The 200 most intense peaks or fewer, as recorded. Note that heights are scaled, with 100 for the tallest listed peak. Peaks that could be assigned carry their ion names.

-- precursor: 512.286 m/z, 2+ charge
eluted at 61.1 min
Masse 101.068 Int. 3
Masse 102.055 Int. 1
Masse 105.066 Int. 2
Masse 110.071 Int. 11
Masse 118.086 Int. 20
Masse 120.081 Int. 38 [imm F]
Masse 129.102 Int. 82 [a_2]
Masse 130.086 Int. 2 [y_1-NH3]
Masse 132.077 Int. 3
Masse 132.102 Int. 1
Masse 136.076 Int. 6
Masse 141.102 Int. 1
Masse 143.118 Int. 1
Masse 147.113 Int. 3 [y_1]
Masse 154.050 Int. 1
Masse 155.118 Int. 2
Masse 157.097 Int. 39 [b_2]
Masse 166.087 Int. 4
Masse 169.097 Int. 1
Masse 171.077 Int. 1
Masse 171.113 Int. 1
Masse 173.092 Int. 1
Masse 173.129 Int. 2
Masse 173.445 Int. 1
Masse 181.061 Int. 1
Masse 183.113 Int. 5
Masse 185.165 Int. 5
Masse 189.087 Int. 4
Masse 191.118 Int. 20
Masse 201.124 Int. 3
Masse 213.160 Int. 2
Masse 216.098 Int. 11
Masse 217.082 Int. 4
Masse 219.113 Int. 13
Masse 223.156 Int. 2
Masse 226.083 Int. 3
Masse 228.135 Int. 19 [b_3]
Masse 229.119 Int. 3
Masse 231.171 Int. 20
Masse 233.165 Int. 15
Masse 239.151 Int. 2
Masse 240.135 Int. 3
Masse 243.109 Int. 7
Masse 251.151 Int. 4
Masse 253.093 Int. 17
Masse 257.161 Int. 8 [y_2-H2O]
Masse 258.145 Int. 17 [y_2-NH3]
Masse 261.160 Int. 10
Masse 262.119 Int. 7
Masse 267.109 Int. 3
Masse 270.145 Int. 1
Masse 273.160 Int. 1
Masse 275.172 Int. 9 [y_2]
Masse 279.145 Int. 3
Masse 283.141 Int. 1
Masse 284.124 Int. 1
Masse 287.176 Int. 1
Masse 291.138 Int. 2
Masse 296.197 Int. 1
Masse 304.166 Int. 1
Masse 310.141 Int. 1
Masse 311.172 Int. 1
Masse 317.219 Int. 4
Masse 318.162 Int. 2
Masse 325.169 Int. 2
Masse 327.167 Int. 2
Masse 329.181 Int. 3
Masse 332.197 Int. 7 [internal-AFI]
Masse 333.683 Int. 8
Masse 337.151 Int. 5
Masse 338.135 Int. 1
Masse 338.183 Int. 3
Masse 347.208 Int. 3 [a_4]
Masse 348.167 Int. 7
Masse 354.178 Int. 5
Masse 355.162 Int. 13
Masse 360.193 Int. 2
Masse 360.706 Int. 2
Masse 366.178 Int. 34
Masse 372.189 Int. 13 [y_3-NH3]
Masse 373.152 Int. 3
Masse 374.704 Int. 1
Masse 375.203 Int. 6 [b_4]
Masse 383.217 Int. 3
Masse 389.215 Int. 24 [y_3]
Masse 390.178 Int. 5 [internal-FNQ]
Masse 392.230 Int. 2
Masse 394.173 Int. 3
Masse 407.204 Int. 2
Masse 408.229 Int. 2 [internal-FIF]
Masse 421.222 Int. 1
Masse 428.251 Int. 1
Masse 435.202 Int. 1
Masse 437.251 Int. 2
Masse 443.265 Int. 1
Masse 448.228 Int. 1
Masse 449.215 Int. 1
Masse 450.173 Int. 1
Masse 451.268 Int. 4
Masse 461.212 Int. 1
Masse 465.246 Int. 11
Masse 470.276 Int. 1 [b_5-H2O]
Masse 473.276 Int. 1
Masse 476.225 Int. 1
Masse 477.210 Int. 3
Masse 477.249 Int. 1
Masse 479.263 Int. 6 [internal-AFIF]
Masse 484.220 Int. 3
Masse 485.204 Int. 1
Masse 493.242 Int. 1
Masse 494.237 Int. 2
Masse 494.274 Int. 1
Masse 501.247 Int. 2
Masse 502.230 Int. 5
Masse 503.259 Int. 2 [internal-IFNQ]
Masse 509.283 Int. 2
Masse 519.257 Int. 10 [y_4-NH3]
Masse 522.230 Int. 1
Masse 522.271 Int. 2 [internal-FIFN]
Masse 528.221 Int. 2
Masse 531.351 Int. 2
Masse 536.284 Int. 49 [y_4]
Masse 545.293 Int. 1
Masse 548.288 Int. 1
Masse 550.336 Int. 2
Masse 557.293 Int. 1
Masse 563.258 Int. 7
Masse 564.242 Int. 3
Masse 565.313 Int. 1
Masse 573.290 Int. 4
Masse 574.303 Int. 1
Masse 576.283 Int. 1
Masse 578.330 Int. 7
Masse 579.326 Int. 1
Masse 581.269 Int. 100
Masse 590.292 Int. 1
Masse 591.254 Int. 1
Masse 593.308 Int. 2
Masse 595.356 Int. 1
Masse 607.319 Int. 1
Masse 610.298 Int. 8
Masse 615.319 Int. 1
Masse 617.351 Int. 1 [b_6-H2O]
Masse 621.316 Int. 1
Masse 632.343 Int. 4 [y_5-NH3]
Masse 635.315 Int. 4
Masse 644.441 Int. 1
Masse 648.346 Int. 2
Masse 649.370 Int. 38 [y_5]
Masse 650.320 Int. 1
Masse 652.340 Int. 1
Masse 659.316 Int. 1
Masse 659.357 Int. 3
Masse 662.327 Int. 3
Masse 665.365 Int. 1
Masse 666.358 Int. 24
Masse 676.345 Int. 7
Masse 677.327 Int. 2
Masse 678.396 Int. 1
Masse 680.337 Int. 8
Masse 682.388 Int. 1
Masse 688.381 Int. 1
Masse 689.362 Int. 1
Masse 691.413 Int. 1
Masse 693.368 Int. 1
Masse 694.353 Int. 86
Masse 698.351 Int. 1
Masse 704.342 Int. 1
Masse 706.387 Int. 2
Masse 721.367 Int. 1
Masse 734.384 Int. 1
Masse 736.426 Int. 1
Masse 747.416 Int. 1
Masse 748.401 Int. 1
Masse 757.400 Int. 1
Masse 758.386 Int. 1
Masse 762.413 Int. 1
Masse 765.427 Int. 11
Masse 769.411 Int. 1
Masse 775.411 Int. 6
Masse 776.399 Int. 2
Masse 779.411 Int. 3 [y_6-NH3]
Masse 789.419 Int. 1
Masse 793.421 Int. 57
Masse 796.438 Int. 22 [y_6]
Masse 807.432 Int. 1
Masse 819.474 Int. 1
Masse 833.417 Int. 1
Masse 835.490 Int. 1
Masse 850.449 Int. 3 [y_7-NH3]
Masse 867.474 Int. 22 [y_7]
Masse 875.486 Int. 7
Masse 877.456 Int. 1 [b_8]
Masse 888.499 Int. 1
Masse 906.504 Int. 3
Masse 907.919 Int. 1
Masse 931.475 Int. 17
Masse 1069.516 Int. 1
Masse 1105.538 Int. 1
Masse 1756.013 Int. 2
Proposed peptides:
  GVAFIFNQK	99%
Modified residues: none
Elemental formula: C49H74N12O12
Calculated mass: 1022.5549 Da
Explained intensity: 35%
Cleavages seen: 7 of 8
Precursor neutral mass: 1022.557 Da
Residues the ladder does not order: G1-V2

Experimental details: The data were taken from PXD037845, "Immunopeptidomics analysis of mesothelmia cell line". Taxon: Homo sapiens. Enzyme: none (no digestion step). Source instrument: Orbitrap Fusion.